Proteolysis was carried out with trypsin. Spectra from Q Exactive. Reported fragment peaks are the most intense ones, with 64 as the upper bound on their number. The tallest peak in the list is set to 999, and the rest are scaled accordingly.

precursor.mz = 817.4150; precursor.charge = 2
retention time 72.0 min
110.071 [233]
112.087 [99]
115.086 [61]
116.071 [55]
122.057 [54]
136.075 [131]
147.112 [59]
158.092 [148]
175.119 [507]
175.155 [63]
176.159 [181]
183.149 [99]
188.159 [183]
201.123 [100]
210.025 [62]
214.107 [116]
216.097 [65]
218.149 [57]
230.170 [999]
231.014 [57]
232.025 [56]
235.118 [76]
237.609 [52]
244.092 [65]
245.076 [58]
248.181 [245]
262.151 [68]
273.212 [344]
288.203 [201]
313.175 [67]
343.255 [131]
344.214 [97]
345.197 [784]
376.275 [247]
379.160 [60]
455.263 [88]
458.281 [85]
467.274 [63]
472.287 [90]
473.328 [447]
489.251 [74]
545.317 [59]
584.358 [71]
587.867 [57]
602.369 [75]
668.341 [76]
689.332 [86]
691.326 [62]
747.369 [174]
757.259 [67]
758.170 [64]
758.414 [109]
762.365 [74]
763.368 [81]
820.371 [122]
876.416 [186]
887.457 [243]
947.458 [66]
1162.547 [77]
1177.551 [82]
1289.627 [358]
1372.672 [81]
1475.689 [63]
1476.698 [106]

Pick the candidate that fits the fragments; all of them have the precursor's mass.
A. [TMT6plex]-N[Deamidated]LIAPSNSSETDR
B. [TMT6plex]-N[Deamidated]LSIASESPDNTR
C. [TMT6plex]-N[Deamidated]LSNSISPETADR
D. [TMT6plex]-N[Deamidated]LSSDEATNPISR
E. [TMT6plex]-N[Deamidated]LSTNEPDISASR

Final answer: D, [TMT6plex]-N[Deamidated]LSSDEATNPISR. Matched b and y ion counts: 4 for A, 6 for B, 5 for C, 14 for D and 7 for E.

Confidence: 99%
Explained peaks:
ion	m/z
immonium R-NH3	112.087
y1-NH3	158.092
y1	175.119
tag ion	230.170
y2	262.151
b1	345.197
y4-NH3	455.263
b2	458.281
y4	472.287
b3	545.317
b5	747.369
y7	758.414
b6	876.416
y8	887.457
b7	947.458
b9	1162.547
y12	1289.627
b11	1372.672